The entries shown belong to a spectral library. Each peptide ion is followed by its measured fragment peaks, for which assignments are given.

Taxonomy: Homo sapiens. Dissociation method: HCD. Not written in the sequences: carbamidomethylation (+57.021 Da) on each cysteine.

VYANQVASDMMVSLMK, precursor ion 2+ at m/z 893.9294
1) 1112.508 [1.000] = y10
2) 136.075 [0.799] = immonium Y
3) 235.143 [0.773] = a2
4) 263.137 [0.608] = b2
5) 129.102 [0.515] = y1-H2O
6) 478.269 [0.465] = y4
7) 1211.575 [0.420] = y11
8) 1041.471 [0.373] = y9
9) 314.144 [0.342] = int. ANQ
10) 120.080 [0.327]
11) 243.108 [0.327] = int. NQ
12) 101.071 [0.259] = immonium Q
13) 559.249 [0.228] = b5-NH3
14) 334.175 [0.203] = b3
15) 147.112 [0.197] = y1
16) 576.275 [0.197] = b5
17) 278.152 [0.194] = y2
18) 110.071 [0.192]
19) 1114.498 [0.186]
20) 186.087 [0.161] = int. AN
21) 839.418 [0.160] = y7
22) 413.211 [0.146] = int. ANQV
23) 577.346 [0.144]
24) 448.218 [0.140] = b4
25) 422.240 [0.136]
26) 531.254 [0.134]
27) 342.173 [0.121] = int. NQV
28) 708.377 [0.120] = y6
29) 201.122 [0.117] = int. SL
30) 954.439 [0.116] = y8
31) 477.206 [0.112] = int. YANQ
32) 368.193 [0.111]
33) 542.220 [0.109]
34) 464.214 [0.109]
35) 396.186 [0.102]
36) 349.150 [0.100] = int. YAN
37) 297.117 [0.097]
38) 1524.719 [0.096] = y14
39) 391.234 [0.096] = y3
40) 132.076 [0.095]
41) 630.324 [0.095]
42) 104.053 [0.089] = immonium M
43) 1453.683 [0.089] = y13
44) 130.086 [0.088] = y1-NH3
45) 226.082 [0.088]
46) 159.091 [0.088]
47) 102.055 [0.087]
48) 403.201 [0.087]
49) 1322.615 [0.086] = y12-NH3
50) 587.247 [0.086]
51) 143.117 [0.084] = int. VA-CO
52) 658.318 [0.084] = b6-NH3
53) 1037.493 [0.082]
54) 203.112 [0.081]
55) 340.185 [0.080]
56) 215.138 [0.077]
57) 641.287 [0.076]
58) 460.181 [0.075]
59) 351.162 [0.073]
60) 169.132 [0.073]
61) 175.118 [0.072]
62) 635.249 [0.071]
63) 171.111 [0.071] = int. VA
64) 169.096 [0.071]
Certainty: very high, 99%

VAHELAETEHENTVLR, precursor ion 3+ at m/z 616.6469
1) 110.071 [1.000] = immonium H
2) 559.943 [0.572] = y14+++
3) 129.102 [0.386]
4) 731.405 [0.292] = y6
5) 770.882 [0.277] = y13++
6) 308.171 [0.221] = b3
7) 175.119 [0.216] = y1
8) 434.734 [0.212] = y7++
9) 706.861 [0.186] = y12++ isotope
10) 602.361 [0.186] = y5
11) 706.361 [0.185] = y12++
12) 649.818 [0.184] = y11++
13) 267.108 [0.180] = int. HE
14) 761.873 [0.180] = y13-H2O++
15) 868.457 [0.172] = y7
16) 583.957 [0.168] = y15+++ isotope
17) 102.055 [0.163] = immonium E
18) 209.103 [0.148] = int. AH
19) 136.076 [0.132]
20) 147.112 [0.128]
21) 143.117 [0.124] = a2
22) 215.138 [0.114] = int. EL-CO
23) 437.215 [0.113] = b4
24) 549.779 [0.107] = y9++
25) 583.623 [0.096] = y15+++
26) 171.112 [0.091] = b2
27) 839.408 [0.087] = y14++
28) 550.289 [0.083] = b5
29) 553.939 [0.082]
30) 488.321 [0.080] = y4
31) 101.071 [0.078]
32) 116.071 [0.074]
33) 239.114 [0.074] = int. HE-CO
34) 249.098 [0.073] = int. HE-H2O
35) 810.364 [0.073]
36) 130.086 [0.067]
37) 1098.546 [0.066] = y9
38) 338.146 [0.066] = int. AHE
39) 197.128 [0.063]
40) 104.017 [0.060]
41) 187.143 [0.057]
42) 159.076 [0.056]
43) 605.288 [0.055] = y10-H2O++
44) 120.081 [0.054]
45) 997.492 [0.052] = y8
46) 545.260 [0.051]
47) 750.370 [0.051] = b7
48) 244.165 [0.050]
49) 474.215 [0.048]
50) 138.066 [0.048]
51) 614.300 [0.047] = y10++
52) 681.314 [0.046]
53) 187.070 [0.046]
54) 290.159 [0.045] = b3-H2O
55) 362.182 [0.044]
56) 181.108 [0.043] = int. AH-CO
57) 607.813 [0.043]
58) 243.133 [0.041] = int. EL
59) 580.274 [0.041]
60) 1298.608 [0.041] = y11
61) 192.076 [0.040]
62) 173.128 [0.040]
63) 554.600 [0.039]
64) 199.180 [0.039]
Certainty: very high, 99%

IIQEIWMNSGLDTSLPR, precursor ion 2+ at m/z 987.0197
1) 1376.674 [1.000] = y12
2) 484.284 [0.870] = b4
3) 272.176 [0.643] = y2
4) 258.111 [0.512] = int. QE
5) 1059.553 [0.492] = y10
6) 573.340 [0.475] = y5
7) 1190.597 [0.443] = y11
8) 136.078 [0.381]
9) 371.198 [0.346] = int. IQE
10) 355.239 [0.328] = b3
11) 199.183 [0.192] = a2
12) 1489.765 [0.184] = y13
13) 1192.590 [0.182]
14) 1233.640 [0.180]
15) 227.178 [0.162] = b2
16) 945.502 [0.160] = y9
17) 597.368 [0.151] = b5
18) 688.377 [0.138] = y6
19) 120.083 [0.132]
20) 1048.560 [0.131]
21) 240.101 [0.128] = int. QE-H2O
22) 766.423 [0.118] = b6-NH3
23) 219.115 [0.116]
24) 967.969 [0.113]
25) 159.094 [0.111] = immonium W
26) 175.121 [0.108] = y1
27) 977.296 [0.107]
28) 727.648 [0.097]
29) 227.105 [0.094]
30) 510.004 [0.094]
31) 805.529 [0.093]
32) 588.579 [0.089]
33) 709.395 [0.089]
34) 170.094 [0.086]
35) 256.006 [0.084]
36) 354.170 [0.083]
37) 230.117 [0.080] = int. QE-CO
38) 183.153 [0.077]
39) 307.118 [0.071]
40) 129.104 [0.068]
41) 264.723 [0.066]
42) 129.068 [0.065]
43) 147.115 [0.064]
44) 191.118 [0.063]
45) 179.151 [0.057]
46) 126.240 [0.057]
47) 125.571 [0.050]
48) 125.141 [0.046]
Certainty: very high, 99%

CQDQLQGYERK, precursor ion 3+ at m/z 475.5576
1) 652.341 [1.000] = y5
2) 243.133 [0.857]
3) 233.113 [0.588]
4) 532.181 [0.546] = b4
5) 129.102 [0.523] = y1-H2O
6) 101.071 [0.517] = immonium Q
7) 780.400 [0.405] = y6
8) 175.119 [0.371]
9) 133.043 [0.367] = a1
10) 136.075 [0.299] = immonium Y
11) 178.065 [0.296]
12) 215.137 [0.296]
13) 524.244 [0.287]
14) 382.190 [0.286] = y6-NH3++
15) 763.371 [0.286] = y6-NH3
16) 421.149 [0.265]
17) 244.093 [0.255] = int. QD
18) 289.096 [0.247] = b2
19) 432.257 [0.210] = y3
20) 404.122 [0.191] = b3
21) 147.112 [0.190] = y1
22) 110.071 [0.167]
23) 326.673 [0.155] = y5++
24) 303.214 [0.154] = y2
25) 624.306 [0.143] = y10-NH3++
26) 116.017 [0.131]
27) 595.323 [0.124] = y4
28) 144.011 [0.122]
29) 502.763 [0.117] = y8-NH3++
30) 229.117 [0.115]
31) 120.081 [0.115]
32) 657.366 [0.114]
33) 515.159 [0.111] = b4-NH3
34) 102.055 [0.110] = immonium E
35) 781.387 [0.109]
36) 355.121 [0.106]
37) 133.060 [0.105]
38) 381.694 [0.102] = y6-H2O++
39) 272.068 [0.100] = b2-NH3
40) 514.165 [0.098] = b4-H2O
41) 533.178 [0.095]
42) 387.093 [0.095] = b3-NH3
43) 568.781 [0.094] = y9++
44) 635.274 [0.092]
45) 893.469 [0.087] = y7
46) 130.085 [0.087] = y1-NH3
47) 226.116 [0.085]
48) 624.798 [0.083]
49) 129.065 [0.081]
50) 645.260 [0.081] = b5
51) 102.001 [0.081]
52) 525.240 [0.080]
53) 215.120 [0.078]
54) 193.095 [0.078]
55) 176.120 [0.076]
56) 458.252 [0.072]
57) 615.789 [0.072]
58) 155.080 [0.072]
59) 628.239 [0.071] = b5-NH3
60) 134.044 [0.070]
61) 197.127 [0.068]
62) 590.786 [0.068]
63) 494.244 [0.067]
64) 623.805 [0.066] = y10-H2O++
Certainty: very high, 99%

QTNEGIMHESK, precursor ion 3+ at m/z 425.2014
1) 631.288 [1.000] = y5
2) 140.071 [0.909]
3) 500.247 [0.885] = y4
4) 110.072 [0.869] = immonium H
5) 129.103 [0.813] = y1-H2O
6) 512.211 [0.810] = b5-H2O
7) 143.118 [0.782] = int. GI-CO
8) 419.197 [0.726] = p-H2O+++
9) 316.147 [0.682] = y5++
10) 267.109 [0.624] = int. HE
11) 234.145 [0.618] = y2
12) 185.092 [0.574]
13) 269.107 [0.541] = int. MH
14) 345.177 [0.533] = y3-H2O
15) 147.113 [0.500] = y1
16) 552.234 [0.494]
17) 401.200 [0.482] = y7++
18) 130.087 [0.460] = y1-NH3
19) 104.053 [0.434] = immonium M
20) 398.149 [0.421] = int. MHE
21) 456.716 [0.396] = y8-H2O++
22) 625.294 [0.386] = b6-H2O
23) 505.226 [0.330]
24) 216.098 [0.322] = int. TN
25) 363.187 [0.318] = y3
26) 250.627 [0.290] = y4++
27) 212.103 [0.281] = b2-H2O
28) 801.391 [0.274] = y7
29) 283.104 [0.271] = int. NEG-H2O
30) 244.093 [0.266] = int. NE
31) 336.825 [0.258]
32) 136.076 [0.257]
33) 184.109 [0.249]
34) 213.087 [0.247] = b2-NH3
35) 102.056 [0.233] = immonium E
36) 195.076 [0.229]
37) 309.119 [0.223]
38) 167.082 [0.219]
39) 514.229 [0.205] = y9-NH3++
40) 226.083 [0.197] = int. NE-H2O
41) 301.115 [0.191] = int. NEG
42) 482.237 [0.190] = y4-H2O
43) 326.147 [0.190] = b3-H2O
44) 327.129 [0.186] = b3-NH3
45) 239.114 [0.183] = int. HE-CO
46) 455.189 [0.176] = b4-H2O
47) 568.253 [0.160]
48) 756.334 [0.155] = b7-H2O
49) 372.689 [0.153] = y6++
50) 171.113 [0.146] = int. GI
51) 249.099 [0.145] = int. HE-H2O
52) 597.305 [0.141]
53) 447.199 [0.133] = b8-H2O++
54) 120.081 [0.130]
55) 216.134 [0.129] = y2-H2O
56) 372.152 [0.127]
57) 199.071 [0.126]
58) 744.366 [0.126] = y6
59) 101.071 [0.125] = a1
60) 613.271 [0.125] = y5-H2O
61) 228.098 [0.123]
62) 351.167 [0.116]
63) 523.243 [0.110]
64) 129.066 [0.109]
Certainty: very high, 99%

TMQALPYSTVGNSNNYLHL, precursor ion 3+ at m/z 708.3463
1) 269.160 [1.000] = y2
2) 1031.488 [0.880] = y9
3) 136.075 [0.818] = immonium Y
4) 205.100 [0.797] = a2
5) 157.097 [0.748] = int. VG
6) 129.102 [0.630] = int. VG-CO
7) 432.189 [0.624] = b4
8) 110.071 [0.551] = immonium H
9) 545.271 [0.529] = b5
10) 233.128 [0.485] = int. PY-CO
11) 101.071 [0.475] = immonium Q
12) 120.081 [0.420]
13) 361.153 [0.354] = b3
14) 233.094 [0.339] = b2
15) 1014.463 [0.332] = y9-NH3
16) 200.103 [0.294] = int. QA
17) 251.149 [0.294] = y2-H2O
18) 313.186 [0.271] = int. QAL
19) 642.326 [0.270] = b6
20) 261.123 [0.263] = int. PY
21) 159.091 [0.247]
22) 860.424 [0.245] = y7
23) 974.465 [0.244] = y8
24) 173.128 [0.243] = int. TV-CO
25) 431.191 [0.240]
26) 527.264 [0.222] = b5-H2O
27) 382.244 [0.220] = y3
28) 413.180 [0.210]
29) 773.394 [0.207] = y6
30) 104.053 [0.205] = immonium M
31) 348.155 [0.188] = int. PYS
32) 330.144 [0.178] = int. PYS-H2O
33) 414.178 [0.177] = b4-H2O
34) 900.393 [0.172]
35) 201.123 [0.170] = int. TV
36) 166.086 [0.142]
37) 517.281 [0.134] = a5
38) 1130.561 [0.131] = y10
39) 957.447 [0.126] = y8-NH3
40) 260.106 [0.120] = int. MQ
41) 1318.637 [0.117] = y12
42) 331.143 [0.114] = int. MQA
43) 659.351 [0.113] = y5
44) 793.365 [0.110]
45) 1013.480 [0.108] = y9-H2O
46) 132.102 [0.106] = y1
47) 530.260 [0.105]
48) 242.149 [0.105]
49) 286.175 [0.104]
50) 528.256 [0.101] = int. NYLH
51) 147.112 [0.097]
52) 746.302 [0.097]
53) 102.055 [0.094]
54) 449.203 [0.094] = int. PYST
55) 153.065 [0.094]
56) 805.394 [0.089] = b7
57) 197.128 [0.089]
58) 185.128 [0.088] = int. AL
59) 157.133 [0.086] = int. AL-CO
60) 143.118 [0.084]
61) 171.076 [0.084]
62) 806.374 [0.084]
63) 215.138 [0.081]
64) 130.065 [0.078]
Certainty: very high, 99%